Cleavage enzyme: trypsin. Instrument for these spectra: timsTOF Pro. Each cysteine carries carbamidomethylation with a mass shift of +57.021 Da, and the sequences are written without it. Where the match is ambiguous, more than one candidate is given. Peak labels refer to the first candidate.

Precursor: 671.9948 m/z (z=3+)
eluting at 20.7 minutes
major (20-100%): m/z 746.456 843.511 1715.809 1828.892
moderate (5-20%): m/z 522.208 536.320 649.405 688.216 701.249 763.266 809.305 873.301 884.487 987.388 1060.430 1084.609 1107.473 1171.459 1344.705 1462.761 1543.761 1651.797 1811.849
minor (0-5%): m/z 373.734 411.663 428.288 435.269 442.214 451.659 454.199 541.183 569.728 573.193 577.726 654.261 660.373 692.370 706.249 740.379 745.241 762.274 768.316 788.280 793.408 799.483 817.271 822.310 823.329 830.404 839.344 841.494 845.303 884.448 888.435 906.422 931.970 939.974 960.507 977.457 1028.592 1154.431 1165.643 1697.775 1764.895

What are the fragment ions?
373.734 is y6++, 411.663 is b8-NH3++, 435.269 is y3, 454.199 is b5-NH3, 522.208 is b10++, 536.320 is y4, 577.726 is b11-NH3++, 649.405 is y5, 692.370 is y12++, 746.456 is y6, 768.316 is b7, 822.310 is b8-NH3, 839.344 is b8, 843.511 is y7, 906.422 is y16-NH3++, 1028.592 is y9, 1107.473 is b11-CH4SO, 1154.431 is b11-NH3, 1171.459 is b11, 1543.761 is y13, 1651.797 is y15-CH4SO, 1697.775 is y15-H2O, 1715.809 is y15, 1764.895 is y16-CH4SO, 1811.849 is y16-NH3, 1828.892 is y16

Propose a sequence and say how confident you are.
ANIGDCHAM[Oxidation]GQPPITFIR
Confidence: confident
Next best: none in contention

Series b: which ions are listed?
b7, b8, b10 and b11.

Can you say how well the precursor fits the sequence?
We calculate m/z 671.9926, so the error is +3.2 ppm.

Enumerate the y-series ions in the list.
y3, y4, y5, y6, y7, y9, y12, y13, y15 and y16.

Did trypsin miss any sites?
None.